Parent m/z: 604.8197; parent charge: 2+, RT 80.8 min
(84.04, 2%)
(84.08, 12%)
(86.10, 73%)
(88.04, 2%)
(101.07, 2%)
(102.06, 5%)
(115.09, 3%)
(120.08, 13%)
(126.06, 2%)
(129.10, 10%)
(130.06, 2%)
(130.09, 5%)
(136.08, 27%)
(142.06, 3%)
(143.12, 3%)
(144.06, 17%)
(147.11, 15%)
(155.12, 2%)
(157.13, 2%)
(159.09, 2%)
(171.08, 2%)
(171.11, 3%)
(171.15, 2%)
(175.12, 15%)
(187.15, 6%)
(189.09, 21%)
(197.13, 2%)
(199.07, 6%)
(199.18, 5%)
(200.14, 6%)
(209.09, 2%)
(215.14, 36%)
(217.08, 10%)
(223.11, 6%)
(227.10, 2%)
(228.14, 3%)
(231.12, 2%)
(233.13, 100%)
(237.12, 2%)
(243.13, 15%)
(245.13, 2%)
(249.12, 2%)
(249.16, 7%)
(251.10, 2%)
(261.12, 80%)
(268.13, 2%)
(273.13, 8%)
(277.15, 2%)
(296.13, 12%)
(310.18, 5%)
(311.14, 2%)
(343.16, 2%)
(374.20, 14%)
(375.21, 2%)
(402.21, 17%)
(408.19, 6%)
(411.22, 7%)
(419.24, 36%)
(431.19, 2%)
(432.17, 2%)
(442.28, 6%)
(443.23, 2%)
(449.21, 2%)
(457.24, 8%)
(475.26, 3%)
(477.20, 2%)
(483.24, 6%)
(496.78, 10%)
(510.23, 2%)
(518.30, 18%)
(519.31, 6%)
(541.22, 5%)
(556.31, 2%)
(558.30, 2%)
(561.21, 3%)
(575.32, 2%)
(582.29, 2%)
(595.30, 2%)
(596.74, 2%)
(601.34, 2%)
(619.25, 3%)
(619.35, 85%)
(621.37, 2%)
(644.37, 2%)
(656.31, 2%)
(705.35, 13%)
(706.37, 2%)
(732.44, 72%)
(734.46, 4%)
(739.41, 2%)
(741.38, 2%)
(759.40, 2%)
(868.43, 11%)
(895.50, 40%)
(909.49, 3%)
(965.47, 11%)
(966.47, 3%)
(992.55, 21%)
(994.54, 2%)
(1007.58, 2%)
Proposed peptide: DTPYITVPFR 0.99
Modifications: none
Formula: C57H85N13O16
Theoretical neutral mass: 1207.6237 Da
Mass error: +0.9 ppm
Cleavages seen: 7 of 9
Protein: Nucleoporin NUP133 (NUP133, P36161)
Taxon: Saccharomyces cerevisiae
Peak labels: 175.12 [y1 +R]; 419.24 [y3 +PF]; 518.30 [y4 +V]; 619.35 [y5 +T]; 732.44 [y6 +I]; 895.50 [y7 +Y]; 992.55 [y8 +P]; 496.78 [y8(2+)]; 217.08 [b2 +DT]; 477.20 [b4 +PY]; 402.21 [y3-NH3]; 601.34 [y5-H2O]; 199.07 [b2-H2O]; 296.13 [b3-H2O]; 88.04 [a1]; 189.09 [a2]; 187.15 [int IT-CO]; 197.13 [int VP]; 215.14 [int IT]; 233.13 [int PY-CO]; 245.13 [int PF]; 249.16 [int YI-CO]; 261.12 [int PY]; 277.15 [int YI]; 374.20 [int PYI]; 86.10 [Imm-L/I]; 120.08 [Imm-F]; 136.08 [Imm-Y]

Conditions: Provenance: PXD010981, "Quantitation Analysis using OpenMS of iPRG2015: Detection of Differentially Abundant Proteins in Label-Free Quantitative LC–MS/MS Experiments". Species sampled: Saccharomyces cerevisiae. Yeast tryptic digest (200 ng) spiked with six protein digests; reduced, iodoacetamide-alkylated, trypsin digested; 110 min C18 nanoLC gradient on Easy-nLC 1000; Q Exactive DDA top-10 HCD, profile mode. Experimental condition: strain: S288c (ATCC 204508); material: tryptic digest of whole cells with spiked-in protein digests; spike-in mixture: sample 1. Proteolysis: trypsin. Mass spectrometer: Q Exactive. Fragmentation method: HCD.